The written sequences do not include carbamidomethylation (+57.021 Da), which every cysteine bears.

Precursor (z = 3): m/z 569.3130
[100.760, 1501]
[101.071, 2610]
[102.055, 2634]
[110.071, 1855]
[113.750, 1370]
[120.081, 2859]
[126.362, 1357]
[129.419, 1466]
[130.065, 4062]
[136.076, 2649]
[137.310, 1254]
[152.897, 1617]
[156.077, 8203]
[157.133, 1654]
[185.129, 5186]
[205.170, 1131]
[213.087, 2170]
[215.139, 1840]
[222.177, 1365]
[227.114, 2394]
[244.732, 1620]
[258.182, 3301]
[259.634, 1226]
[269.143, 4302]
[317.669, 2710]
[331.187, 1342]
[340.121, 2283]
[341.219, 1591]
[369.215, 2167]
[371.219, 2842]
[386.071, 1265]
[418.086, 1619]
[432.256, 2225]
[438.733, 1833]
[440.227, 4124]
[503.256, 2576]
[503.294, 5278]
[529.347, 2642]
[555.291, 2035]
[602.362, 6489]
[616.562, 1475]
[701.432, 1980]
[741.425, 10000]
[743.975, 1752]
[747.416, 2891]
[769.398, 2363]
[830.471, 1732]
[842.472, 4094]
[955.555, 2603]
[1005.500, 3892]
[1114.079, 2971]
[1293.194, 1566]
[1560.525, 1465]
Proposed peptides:
1. DRPAPPIEEVVAVASR - 0.99
Modified residues: none
Elemental formula: C74H124N22O24
Calculated mass: 1704.9159 Da
Mass error: +0.8 ppm
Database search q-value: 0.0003
Protein match: Probable methylmalonyl-CoA mutase small subunit (mutA, P9WJK7)
Residues: 193-208
Protein's organism: Mycobacterium tuberculosis
Residues whose order the peaks leave open: D1-A4, V13-R16
Ions assigned:
* 432.256 = y4
* 503.294 = y5
* 602.362 = y6
* 701.432 = y7
* 830.471 = y8
* 440.227 = b4
* 269.143 = b5++
* 317.669 = b6++
* 747.416 = b7
* 438.733 = b8++
* 1005.500 = b9
* 503.256 = b9++
* 341.219 = internal VAVA
* 102.055 = imm(E)

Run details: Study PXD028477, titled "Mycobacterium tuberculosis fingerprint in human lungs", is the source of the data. Species listed for the study: Homo sapiens and Mycobacterium tuberculosis H37Rv. Sample conditions: material: exhaled breath condensate; extract: total protein, trypsin digest. Enzyme used for proteolysis: trypsin. Data acquired on Q Exactive HF-X.